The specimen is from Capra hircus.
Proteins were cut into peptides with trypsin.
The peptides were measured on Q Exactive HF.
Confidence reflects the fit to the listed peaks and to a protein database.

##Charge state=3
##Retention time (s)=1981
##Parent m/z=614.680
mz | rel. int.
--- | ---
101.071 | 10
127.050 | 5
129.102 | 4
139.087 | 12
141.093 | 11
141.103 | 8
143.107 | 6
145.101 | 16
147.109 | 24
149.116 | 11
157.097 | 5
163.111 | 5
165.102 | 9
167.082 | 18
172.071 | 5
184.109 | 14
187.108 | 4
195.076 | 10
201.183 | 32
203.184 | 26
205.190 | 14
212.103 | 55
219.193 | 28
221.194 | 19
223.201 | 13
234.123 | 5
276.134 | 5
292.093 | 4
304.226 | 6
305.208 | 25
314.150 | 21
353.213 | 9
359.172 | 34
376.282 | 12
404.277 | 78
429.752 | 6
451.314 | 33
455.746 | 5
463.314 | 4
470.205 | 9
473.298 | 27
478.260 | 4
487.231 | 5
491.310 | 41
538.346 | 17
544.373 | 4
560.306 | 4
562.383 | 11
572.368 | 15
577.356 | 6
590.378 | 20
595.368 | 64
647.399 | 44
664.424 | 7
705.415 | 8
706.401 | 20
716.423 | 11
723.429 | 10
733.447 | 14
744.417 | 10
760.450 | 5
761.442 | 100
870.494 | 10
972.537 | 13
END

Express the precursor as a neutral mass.
1841.018 Da, obtained as 3 × (m/z − 1.00728).

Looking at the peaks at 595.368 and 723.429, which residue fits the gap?
The gap is 128.061, which matches glutamine (Q), residue mass 128.059.

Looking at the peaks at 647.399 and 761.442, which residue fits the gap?
Gap: 114.043 | Match: asparagine (N) | Residue mass: 114.043

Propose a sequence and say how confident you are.
  (itraq8)-VSVGNPNFQGSK(itraq8) 99%

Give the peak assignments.
101.071 [Imm-Q], 129.102 [internal VG-CO], 157.097 [internal VG], 172.071 [internal GN], 184.109 [internal NP-CO], 187.108 [internal SV], 212.103 [internal NP], 276.134 [internal FQ], 305.208 [cleaved tag], 353.213 [y4-H2O^2+], 359.172 [internal PNF], 376.282 [a1], 404.277 [b1], 451.314 [y1], 463.314 [a2], 473.298 [b2-H2O], 487.231 [internal PNFQ], 491.310 [b2], 538.346 [y2], 562.383 [a3], 572.368 [b3-H2O], 577.356 [y3-H2O], 590.378 [b3], 595.368 [y3], 647.399 [b4], 705.415 [y4-H2O], 706.401 [y4-NH3], 723.429 [y4], 733.447 [a5], 744.417 [b5-NH3], 761.442 [b5], 870.494 [y5], 972.537 [b7]

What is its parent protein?
Complement C2 (A0A8C2S5U1), residues 520 to 531 (not unique: other genes encoding it, 3).